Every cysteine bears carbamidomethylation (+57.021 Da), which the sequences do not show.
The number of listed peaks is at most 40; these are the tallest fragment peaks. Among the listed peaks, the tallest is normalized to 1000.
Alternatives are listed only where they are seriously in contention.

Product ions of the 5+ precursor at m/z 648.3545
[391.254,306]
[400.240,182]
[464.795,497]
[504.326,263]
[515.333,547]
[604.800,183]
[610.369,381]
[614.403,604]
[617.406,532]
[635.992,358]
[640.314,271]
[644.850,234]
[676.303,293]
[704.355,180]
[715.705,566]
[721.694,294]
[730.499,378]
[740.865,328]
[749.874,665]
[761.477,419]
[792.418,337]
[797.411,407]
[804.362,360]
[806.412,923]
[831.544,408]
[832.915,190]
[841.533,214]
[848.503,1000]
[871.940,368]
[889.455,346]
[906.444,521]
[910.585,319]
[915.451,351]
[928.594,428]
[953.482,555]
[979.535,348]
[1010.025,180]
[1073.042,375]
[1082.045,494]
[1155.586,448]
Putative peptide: FRADGEQKEFAKQELQLGSFPTILLFPK
Match confidence: high, 99%
Mods: none
Chemical formula: C151H233N37O42
Explained intensity: 50%
Bonds covered: 15 of 27
Measured neutral mass: 3236.736 Da
Stretches of unproven order: F1-E6, K8-F10, Q13-E14, G18-S19, L25-K28
Marked peaks:
504.326: y4
617.406: y5
730.499: y6
831.544: y7
928.594: y8
464.795: y8^2
610.369: y11^2
676.303: b6
804.362: b7
604.800: b10^2
640.314: b11^2
704.355: b12^2
832.915: b14^2
889.455: b15^2
953.482: b16^2
635.992: b16^3
1010.025: b17^2
1082.045: b19^2
721.694: b19^3
1155.586: b20^2
910.585: y8-18
915.451: b8-17
1073.042: b19-18^2
Looks chimeric with: AIKYPSEHRDVDSLMSFVNLLR (4+), giving y4 515.333, y5 614.403, y6 761.477, y7 848.503

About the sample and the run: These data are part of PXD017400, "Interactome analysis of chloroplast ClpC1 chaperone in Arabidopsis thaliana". The sample was prepared from Arabidopsis thaliana. Strep-Tactin XT affinity purification, SDS-PAGE, 6 gel slices per lane, in-gel trypsin digestion, nanoLC C18 100 min gradient, Q Exactive data-dependent MS/MS. Sample conditions: material: rosette leaf, StrepTactin affinity eluate. The digestion used trypsin. Tandem mass spectra were obtained on Q Exactive.